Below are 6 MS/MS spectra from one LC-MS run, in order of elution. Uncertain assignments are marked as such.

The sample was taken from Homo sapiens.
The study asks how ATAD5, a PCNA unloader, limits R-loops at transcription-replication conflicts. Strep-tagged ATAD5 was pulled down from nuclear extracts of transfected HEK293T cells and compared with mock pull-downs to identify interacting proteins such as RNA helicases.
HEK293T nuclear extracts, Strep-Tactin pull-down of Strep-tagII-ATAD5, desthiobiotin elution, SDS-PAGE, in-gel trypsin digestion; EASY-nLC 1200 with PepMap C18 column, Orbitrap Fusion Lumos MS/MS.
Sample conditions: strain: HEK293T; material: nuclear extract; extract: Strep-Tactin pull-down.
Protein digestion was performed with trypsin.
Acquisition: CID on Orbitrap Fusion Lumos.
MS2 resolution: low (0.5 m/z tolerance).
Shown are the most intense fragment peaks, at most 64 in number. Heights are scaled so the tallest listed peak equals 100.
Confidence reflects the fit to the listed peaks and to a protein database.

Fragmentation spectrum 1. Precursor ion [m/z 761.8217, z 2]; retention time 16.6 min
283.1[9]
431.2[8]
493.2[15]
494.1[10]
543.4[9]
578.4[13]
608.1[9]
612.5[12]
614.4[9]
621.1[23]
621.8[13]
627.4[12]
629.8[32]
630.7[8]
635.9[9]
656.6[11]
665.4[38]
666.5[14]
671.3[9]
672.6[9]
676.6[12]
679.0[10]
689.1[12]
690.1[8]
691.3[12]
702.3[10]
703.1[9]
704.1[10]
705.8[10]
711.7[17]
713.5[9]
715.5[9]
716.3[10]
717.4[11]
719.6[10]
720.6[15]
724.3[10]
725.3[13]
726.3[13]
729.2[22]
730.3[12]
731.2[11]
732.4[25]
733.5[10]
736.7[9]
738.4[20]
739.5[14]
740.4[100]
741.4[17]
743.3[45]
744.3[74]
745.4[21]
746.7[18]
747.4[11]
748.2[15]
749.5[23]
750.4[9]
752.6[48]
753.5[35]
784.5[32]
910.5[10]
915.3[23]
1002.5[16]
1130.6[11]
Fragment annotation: 578.4 -> y4 | 665.4 -> y5 +S | 915.3 -> y7 +C(+47.98)V | 1002.5 -> y8 +S | 1130.6 -> y9 +Q | 629.8 -> y10^2+ +Q | 608.1 -> b5 | 747.4 -> y6-NH3 | 752.6 -> prec-H2O^2+ | 666.5 -> y5 M+1
Best candidate: TYQQSC(+47.98)VSSC(+57.02)RR
Estimated probability: 90%

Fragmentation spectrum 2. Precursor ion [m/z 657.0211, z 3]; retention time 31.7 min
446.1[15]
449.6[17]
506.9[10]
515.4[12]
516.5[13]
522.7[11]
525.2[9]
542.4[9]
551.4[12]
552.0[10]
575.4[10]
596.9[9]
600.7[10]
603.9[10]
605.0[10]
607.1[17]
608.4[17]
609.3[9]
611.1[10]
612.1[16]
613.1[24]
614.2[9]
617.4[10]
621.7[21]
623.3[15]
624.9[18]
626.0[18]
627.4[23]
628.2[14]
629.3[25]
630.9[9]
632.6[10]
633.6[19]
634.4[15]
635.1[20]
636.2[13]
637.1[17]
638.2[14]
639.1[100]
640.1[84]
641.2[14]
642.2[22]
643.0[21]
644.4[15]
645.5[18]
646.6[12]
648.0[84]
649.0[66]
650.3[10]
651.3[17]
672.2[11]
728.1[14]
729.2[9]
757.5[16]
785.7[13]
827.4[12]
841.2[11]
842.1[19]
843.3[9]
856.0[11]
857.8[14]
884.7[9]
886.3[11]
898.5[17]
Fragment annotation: 515.4 -> y4 | 644.4 -> y5 +E | 757.5 -> y6 +L | 857.8 -> y14^2+ | 898.5 -> b7 | 506.9 -> b8^2+ +N | 542.4 -> b9^2+ +A | 607.1 -> b10^2+ +E | 728.1 -> b12^2+ or y12-H2O^2+
Best candidate: VRQLER(+0.98)DNAELENLIR
Estimated probability: 60%
Not ruled out: VRQLERDN(+0.98)AELENLIR 20%; VRQ(+0.98)LERDNAELENLIR 15%

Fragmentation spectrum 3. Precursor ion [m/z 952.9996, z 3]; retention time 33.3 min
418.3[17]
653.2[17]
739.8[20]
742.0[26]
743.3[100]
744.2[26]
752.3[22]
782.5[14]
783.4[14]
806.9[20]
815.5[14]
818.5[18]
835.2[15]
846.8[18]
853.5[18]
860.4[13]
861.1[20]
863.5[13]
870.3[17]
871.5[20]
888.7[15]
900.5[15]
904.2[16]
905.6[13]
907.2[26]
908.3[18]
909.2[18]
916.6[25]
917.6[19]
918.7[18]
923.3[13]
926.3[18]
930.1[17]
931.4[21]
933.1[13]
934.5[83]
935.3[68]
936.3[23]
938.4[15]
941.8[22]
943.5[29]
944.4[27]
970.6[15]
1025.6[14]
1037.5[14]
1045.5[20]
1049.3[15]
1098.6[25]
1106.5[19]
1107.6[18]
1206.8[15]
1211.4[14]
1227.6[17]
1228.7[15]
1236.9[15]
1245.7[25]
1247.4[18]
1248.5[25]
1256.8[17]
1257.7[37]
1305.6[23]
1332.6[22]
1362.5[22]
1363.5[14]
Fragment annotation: 743.3 -> y5 | 871.5 -> y6 +Q | 1248.5 -> y9 +GC(+57.02)C(+57.02) | 1305.6 -> y10 +G | 1362.5 -> y11 +G | 806.9 -> y13^2+ +SY | 863.5 -> y14^2+ +L | 907.2 -> y15^2+ +S | 1045.5 -> b10 | 1245.7 -> b12 +SL | 1332.6 -> b13 +S | 1106.5 -> b21^2+ | 1227.6 -> b12-H2O | 744.2 -> y5 M+1 | 1228.7 -> b12-H2O M+1 | 1363.5 -> y11 M+1
Best candidate: TGSC(+57.02)C(+57.02)GSTFSSLSYGGGC(+57.02)C(+57.02)QPC(+47.98)C(+57.02)C(+57.02)R
Estimated probability: 40%

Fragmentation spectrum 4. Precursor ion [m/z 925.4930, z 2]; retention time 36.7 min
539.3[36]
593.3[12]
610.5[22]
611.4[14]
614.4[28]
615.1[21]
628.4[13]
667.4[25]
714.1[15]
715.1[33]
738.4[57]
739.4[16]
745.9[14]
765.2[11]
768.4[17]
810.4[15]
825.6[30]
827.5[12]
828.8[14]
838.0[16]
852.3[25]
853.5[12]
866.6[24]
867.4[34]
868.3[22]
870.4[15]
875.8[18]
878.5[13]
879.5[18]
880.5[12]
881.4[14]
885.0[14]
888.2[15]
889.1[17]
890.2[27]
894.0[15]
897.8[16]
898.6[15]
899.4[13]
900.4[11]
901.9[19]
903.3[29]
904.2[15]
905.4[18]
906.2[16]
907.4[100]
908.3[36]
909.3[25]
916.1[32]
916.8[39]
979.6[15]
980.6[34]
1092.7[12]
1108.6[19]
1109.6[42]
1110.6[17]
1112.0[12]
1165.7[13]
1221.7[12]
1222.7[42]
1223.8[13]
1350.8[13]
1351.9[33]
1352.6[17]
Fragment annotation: 539.3 -> y4 | 667.4 -> y5 +Q | 738.4 -> y6 +A | 867.4 -> y7 +Q(+0.98) | 980.6 -> y8 +L | 1109.6 -> y9 +E | 1222.7 -> y10 +I | 1351.9 -> y11 +E | 825.6 -> y14^2+ +NAL | 628.4 -> b6 | 870.4 -> b8 +IE | 610.5 -> b6-H2O | 1165.7 -> b11-H2O | 916.8 -> prec-H2O^2+ | 739.4 -> y6 M+1 | 868.3 -> y7 M+1 | 1110.6 -> y9 M+1 | 1223.8 -> y10 M+1
Best candidate: TVNALEIELQ(+0.98)AQHNLR
Estimated probability: 90%
Not ruled out: TVNALEIELQAQ(+0.98)HNLR 5%

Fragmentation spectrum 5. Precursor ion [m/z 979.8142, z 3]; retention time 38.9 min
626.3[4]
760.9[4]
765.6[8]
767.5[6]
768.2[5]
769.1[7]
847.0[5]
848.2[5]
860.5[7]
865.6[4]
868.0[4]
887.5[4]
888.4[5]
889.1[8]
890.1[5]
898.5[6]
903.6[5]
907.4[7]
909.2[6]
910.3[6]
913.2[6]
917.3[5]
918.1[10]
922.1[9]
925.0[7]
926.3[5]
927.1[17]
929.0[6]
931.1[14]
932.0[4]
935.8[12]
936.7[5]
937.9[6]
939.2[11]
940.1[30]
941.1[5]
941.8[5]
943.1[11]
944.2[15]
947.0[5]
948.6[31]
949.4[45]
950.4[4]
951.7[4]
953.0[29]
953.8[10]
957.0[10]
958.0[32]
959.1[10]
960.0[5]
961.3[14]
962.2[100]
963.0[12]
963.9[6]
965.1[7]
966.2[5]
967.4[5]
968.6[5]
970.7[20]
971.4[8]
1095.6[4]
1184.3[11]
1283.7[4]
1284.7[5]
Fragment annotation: 931.1 -> b25^3+ or y17^2+
Best candidate: WLQETSKDSSGTKPANKRPM(+15.99)SSPEMK isolated at M+1
Estimated probability: 25%
Not ruled out: WLQETSKDSSGTKPANKRPMSSPEM(+15.99)K isolated at M+1 20%

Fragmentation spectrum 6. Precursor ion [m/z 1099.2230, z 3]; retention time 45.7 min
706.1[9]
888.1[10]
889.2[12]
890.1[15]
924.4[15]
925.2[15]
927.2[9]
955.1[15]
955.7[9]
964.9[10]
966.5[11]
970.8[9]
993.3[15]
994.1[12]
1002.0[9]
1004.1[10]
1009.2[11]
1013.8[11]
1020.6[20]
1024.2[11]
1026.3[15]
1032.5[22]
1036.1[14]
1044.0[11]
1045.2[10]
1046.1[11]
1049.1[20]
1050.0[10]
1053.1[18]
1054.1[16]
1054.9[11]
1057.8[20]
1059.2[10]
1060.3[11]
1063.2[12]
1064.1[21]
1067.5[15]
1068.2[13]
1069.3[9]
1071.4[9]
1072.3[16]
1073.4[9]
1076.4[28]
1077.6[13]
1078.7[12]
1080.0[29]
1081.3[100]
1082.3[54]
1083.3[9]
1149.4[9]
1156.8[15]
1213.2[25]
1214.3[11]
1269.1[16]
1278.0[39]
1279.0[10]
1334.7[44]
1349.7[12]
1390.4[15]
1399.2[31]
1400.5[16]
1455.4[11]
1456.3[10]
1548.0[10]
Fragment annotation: 1020.6 -> y9 | 1149.4 -> y10 +E | 1349.7 -> y12 +SL | 924.4 -> y16^2+ | 993.3 -> y17^2+ +H | 1156.8 -> y20^2+ +QAQ | 1213.2 -> y21^2+ +L | 1278.0 -> y22^2+ +E | 1455.4 -> y25^2+ +LEI | 1548.0 -> y27^2+ +NA
Best candidate: TVNALEIELQAQHNLRDSLENTLTESEAR isolated at M+1
Estimated probability: 35%
Not ruled out: TVNALEIELQAQ(+0.98)HNLRDSLENTLTESEAR 30%; TVNALEIELQAQHN(+0.98)LRDSLENTLTESEAR 15%; TVNALEIELQ(+0.98)AQHNLRDSLENTLTESEAR 5%